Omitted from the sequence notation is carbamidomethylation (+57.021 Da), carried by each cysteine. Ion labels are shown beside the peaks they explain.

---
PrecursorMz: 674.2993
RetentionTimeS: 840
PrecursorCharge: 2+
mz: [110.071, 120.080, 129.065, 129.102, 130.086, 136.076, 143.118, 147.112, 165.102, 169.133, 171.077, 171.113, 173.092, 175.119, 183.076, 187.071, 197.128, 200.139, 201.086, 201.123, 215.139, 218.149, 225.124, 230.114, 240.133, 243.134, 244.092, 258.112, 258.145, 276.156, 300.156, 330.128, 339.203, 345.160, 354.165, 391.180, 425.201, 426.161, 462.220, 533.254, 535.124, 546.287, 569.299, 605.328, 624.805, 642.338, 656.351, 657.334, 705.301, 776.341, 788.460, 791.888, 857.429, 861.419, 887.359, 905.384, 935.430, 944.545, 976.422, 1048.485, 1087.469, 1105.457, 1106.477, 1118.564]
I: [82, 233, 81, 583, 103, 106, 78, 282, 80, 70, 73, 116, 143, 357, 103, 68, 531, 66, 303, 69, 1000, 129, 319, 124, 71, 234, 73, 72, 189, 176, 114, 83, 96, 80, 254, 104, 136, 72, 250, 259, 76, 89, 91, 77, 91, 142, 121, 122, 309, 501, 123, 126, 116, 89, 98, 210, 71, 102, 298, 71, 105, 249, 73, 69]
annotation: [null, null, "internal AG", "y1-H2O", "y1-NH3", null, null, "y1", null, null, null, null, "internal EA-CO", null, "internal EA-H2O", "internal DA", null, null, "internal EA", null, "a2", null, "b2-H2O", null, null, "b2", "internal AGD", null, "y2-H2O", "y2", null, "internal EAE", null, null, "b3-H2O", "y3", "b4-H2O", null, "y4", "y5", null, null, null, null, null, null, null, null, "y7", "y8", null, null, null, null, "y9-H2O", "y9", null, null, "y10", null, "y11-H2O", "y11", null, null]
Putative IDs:
- EIEAEAGDAADEK - 99%
PTMs: none
Calculated monoisotopic mass: 1346.5838 Da
Precursor mass error: +0.2 ppm
Cleavages seen: 10 of 12

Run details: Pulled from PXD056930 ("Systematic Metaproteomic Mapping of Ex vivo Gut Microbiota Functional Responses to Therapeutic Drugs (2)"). Recorded for this sample: organism: human gut metagenome; material: feces (ex vivo cultured gut microbiota). Proteolysis was carried out with trypsin. Mass spectrometer: Orbitrap Exploris 480. Fragmentation method: HCD.